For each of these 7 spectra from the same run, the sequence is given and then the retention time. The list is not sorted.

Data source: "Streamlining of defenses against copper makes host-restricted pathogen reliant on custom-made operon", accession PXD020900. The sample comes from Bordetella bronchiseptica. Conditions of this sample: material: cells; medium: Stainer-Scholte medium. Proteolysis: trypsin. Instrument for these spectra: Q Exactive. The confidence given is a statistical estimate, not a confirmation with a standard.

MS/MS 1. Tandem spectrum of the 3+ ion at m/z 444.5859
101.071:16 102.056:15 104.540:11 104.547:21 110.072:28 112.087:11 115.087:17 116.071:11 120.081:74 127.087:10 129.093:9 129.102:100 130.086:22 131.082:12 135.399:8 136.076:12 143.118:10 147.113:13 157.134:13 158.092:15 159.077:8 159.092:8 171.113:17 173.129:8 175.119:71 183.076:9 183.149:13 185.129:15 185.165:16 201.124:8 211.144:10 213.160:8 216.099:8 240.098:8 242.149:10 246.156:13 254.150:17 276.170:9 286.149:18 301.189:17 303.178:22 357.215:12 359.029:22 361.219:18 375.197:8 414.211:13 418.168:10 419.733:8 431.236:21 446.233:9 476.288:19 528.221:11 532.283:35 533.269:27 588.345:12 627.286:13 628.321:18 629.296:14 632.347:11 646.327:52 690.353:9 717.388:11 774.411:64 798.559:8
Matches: {"FKVTPLNTQQR": 0.99}
Explained peaks: [(101.07, "imm(Q)"), (112.09, "imm(R-NH3)"), (120.08, "imm(F)"), (158.09, "y1-NH3"), (175.12, "y1"), (276.17, "b2"), (286.15, "y2-NH3"), (303.18, "y2"), (414.21, "y3-NH3"), (419.73, "y7-H2O 2+"), (431.24, "y3"), (476.29, "b4"), (532.28, "y4"), (628.32, "y5-H2O"), (629.30, "y5-NH3"), (646.33, "y5")]
Retention time: 77.4 min

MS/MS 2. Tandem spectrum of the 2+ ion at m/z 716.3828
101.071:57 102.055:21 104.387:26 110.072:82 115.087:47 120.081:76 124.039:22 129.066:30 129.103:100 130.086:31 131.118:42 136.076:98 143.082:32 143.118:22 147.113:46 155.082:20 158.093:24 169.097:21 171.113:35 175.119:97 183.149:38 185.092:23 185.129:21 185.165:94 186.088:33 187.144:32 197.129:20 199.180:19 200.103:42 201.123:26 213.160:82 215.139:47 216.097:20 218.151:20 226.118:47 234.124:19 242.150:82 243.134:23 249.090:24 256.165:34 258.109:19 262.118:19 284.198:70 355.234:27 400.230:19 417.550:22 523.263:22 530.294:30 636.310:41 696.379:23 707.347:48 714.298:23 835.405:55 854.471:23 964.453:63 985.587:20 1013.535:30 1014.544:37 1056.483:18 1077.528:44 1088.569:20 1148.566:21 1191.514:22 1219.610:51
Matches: {"IVAALEQAGGEAFR": 0.99}
Explained peaks: [(101.07, "imm(Q)"), (102.06, "imm(E)"), (120.08, "imm(F)"), (158.09, "y1-NH3"), (175.12, "y1"), (185.17, "a2"), (186.09, "int AGG"), (213.16, "b2"), (242.15, "int VAA"), (256.17, "int AAL"), (258.11, "int GEA"), (284.20, "b3"), (355.23, "b4"), (636.31, "y6"), (707.35, "y7"), (835.41, "y8"), (964.45, "y9"), (1077.53, "y10"), (1148.57, "y11"), (1219.61, "y12")]
Retention time: 148.5 min

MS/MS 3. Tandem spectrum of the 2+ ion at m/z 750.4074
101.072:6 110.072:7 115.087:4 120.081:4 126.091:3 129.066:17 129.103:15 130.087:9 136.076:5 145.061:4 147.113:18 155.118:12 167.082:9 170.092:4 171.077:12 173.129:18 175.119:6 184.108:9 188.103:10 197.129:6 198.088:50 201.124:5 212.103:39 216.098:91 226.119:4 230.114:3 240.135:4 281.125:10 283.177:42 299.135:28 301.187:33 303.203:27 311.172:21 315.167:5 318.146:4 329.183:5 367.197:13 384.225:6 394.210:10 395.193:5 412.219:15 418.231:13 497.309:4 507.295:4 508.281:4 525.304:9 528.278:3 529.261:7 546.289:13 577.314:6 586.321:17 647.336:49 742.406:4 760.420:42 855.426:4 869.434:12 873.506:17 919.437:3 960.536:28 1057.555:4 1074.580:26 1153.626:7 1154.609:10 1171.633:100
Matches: {"AGSLPNSLLTQDGVK": 0.99}
Explained peaks: [(101.07, "a2"), (129.07, "b2"), (129.10, "y1-H2O"), (130.09, "y1-NH3"), (145.06, "int GS"), (147.11, "y1"), (173.13, "int SL-CO"), (184.11, "int PN-CO"), (188.10, "a3"), (198.09, "b3-H2O"), (201.12, "int SL"), (212.10, "int PN"), (216.10, "b3"), (230.11, "int TQ"), (281.13, "int PNS-H2O"), (299.14, "int PNS"), (301.19, "a4"), (303.20, "y3"), (311.17, "b4-H2O"), (315.17, "int NSL"), (329.18, "b4"), (412.22, "int SLPN"), (418.23, "y4"), (525.30, "int PNSLL"), (528.28, "y5-H2O"), (529.26, "y5-NH3"), (546.29, "y5"), (577.31, "y11-H2O 2+"), (586.32, "y11 2+"), (647.34, "y6"), (742.41, "y7-H2O"), (760.42, "y7"), (873.51, "y8"), (960.54, "y9"), (1057.56, "y10-NH3"), (1074.58, "y10"), (1153.63, "y11-H2O"), (1154.61, "y11-NH3"), (1171.63, "y11")]
Retention time: 146.8 min

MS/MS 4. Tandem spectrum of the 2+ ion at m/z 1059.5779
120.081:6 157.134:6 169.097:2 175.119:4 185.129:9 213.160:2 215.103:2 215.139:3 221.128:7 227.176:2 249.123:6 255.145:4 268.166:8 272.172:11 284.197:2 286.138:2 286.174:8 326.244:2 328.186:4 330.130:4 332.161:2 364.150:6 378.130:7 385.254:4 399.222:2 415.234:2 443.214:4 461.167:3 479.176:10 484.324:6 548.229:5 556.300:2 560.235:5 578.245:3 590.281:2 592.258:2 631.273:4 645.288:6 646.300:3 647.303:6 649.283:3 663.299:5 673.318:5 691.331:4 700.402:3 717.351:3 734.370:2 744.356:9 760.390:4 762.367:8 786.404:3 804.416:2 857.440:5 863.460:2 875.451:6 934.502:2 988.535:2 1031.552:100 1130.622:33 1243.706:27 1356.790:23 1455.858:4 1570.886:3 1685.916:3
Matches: {"ALTFDDVLLVPAYSEVLPR": 0.99}
Explained peaks: [(120.08, "imm(F)"), (157.13, "a2"), (169.10, "int PA"), (175.12, "y1"), (185.13, "b2"), (213.16, "int VL"), (215.10, "int DV"), (215.14, "int LT"), (221.13, "int TF-CO"), (227.18, "int LL"), (249.12, "int TF"), (255.15, "y2-NH3"), (268.17, "b3-H2O"), (272.17, "y2"), (286.17, "b3"), (326.24, "int VLL"), (328.19, "int DVL"), (330.13, "int DDV"), (332.16, "int PAY"), (364.15, "int TFD"), (378.13, "int FDD"), (385.25, "y3"), (415.23, "b4-H2O"), (443.21, "int DDVL"), (479.18, "int TFDD"), (484.32, "y4"), (645.29, "b6-H2O"), (647.30, "int PAYSEV"), (663.30, "b6"), (700.40, "y6"), (734.37, "a7"), (744.36, "b7-H2O"), (762.37, "b7"), (857.44, "b8-H2O"), (863.46, "y7"), (875.45, "b8"), (934.50, "y8"), (988.54, "b9"), (1031.55, "y9"), (1130.62, "y10"), (1243.71, "y11"), (1356.79, "y12"), (1455.86, "y13"), (1570.89, "y14"), (1685.92, "y15")]
Retention time: 188.9 min

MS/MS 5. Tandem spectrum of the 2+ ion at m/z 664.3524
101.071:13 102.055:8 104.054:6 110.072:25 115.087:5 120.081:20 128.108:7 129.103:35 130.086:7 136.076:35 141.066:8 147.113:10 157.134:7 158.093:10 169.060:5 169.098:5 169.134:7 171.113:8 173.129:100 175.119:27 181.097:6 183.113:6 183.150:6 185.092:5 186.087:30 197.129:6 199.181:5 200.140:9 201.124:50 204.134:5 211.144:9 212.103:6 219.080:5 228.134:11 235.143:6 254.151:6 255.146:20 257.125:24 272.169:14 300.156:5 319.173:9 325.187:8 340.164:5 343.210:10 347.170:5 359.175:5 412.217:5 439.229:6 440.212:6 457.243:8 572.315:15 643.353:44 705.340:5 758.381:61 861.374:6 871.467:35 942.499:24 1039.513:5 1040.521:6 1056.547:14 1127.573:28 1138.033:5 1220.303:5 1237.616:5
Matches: {"TVANAIDASAAAPR": 0.99}
Explained peaks: [(158.09, "y1-NH3"), (169.10, "int AP"), (171.11, "int VA"), (173.13, "a2"), (175.12, "y1"), (183.11, "b2-H2O"), (186.09, "int AN"), (201.12, "b2"), (254.15, "b3-H2O"), (255.15, "y2-NH3"), (257.13, "int ANA"), (272.17, "y2"), (300.16, "int AID"), (343.21, "y3"), (439.23, "b5-H2O"), (440.21, "b5-NH3"), (457.24, "b5"), (572.32, "y6"), (643.35, "y7"), (758.38, "y8"), (871.47, "y9"), (942.50, "y10"), (1039.51, "b12-NH3"), (1040.52, "b12-NH3 13C"), (1056.55, "b12"), (1127.57, "y12")]
Retention time: 96.1 min

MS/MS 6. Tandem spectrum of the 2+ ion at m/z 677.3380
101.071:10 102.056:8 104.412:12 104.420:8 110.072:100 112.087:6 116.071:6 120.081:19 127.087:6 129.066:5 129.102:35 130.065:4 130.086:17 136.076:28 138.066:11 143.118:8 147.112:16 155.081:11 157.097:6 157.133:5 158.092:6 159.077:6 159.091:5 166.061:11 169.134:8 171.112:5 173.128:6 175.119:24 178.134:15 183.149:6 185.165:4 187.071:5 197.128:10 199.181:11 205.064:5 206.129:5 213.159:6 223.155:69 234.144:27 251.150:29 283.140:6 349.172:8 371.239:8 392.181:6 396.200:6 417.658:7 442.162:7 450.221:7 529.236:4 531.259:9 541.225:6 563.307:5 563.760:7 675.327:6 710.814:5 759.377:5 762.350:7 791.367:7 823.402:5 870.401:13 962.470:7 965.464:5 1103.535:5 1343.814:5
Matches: {"HIYDYVLTDSK": 0.99}
Explained peaks: [(110.07, "imm(H)"), (129.10, "y1-H2O"), (130.09, "y1-NH3"), (136.08, "imm(Y)"), (147.11, "y1"), (185.17, "int VL-CO"), (213.16, "int VL"), (223.16, "a2"), (234.14, "y2"), (251.15, "b2"), (349.17, "y3"), (392.18, "int IYD"), (396.20, "b3-H2O"), (442.16, "int YDY"), (450.22, "y4"), (529.24, "b4"), (541.23, "int YDYV"), (563.31, "y5"), (791.37, "b6"), (1103.54, "y9")]
Retention time: 124.2 min

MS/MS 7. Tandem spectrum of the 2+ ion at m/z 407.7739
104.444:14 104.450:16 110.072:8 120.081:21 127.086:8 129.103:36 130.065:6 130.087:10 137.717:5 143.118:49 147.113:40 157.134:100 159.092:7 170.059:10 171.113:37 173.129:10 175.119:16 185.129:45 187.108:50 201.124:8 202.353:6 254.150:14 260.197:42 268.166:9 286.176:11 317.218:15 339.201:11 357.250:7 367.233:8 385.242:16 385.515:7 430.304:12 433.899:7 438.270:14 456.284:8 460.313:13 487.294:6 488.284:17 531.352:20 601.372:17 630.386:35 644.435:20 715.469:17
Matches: {"VAIATVLK": 0.99}
Explained peaks: [(129.10, "y1-H2O"), (130.09, "y1-NH3"), (143.12, "a2"), (147.11, "y1"), (171.11, "b2"), (260.20, "y2"), (268.17, "int IAT-H2O"), (286.18, "int IAT"), (438.27, "b5-H2O"), (456.28, "b5"), (460.31, "y4"), (531.35, "y5"), (644.44, "y6"), (715.47, "y7")]
Retention time: 109.0 min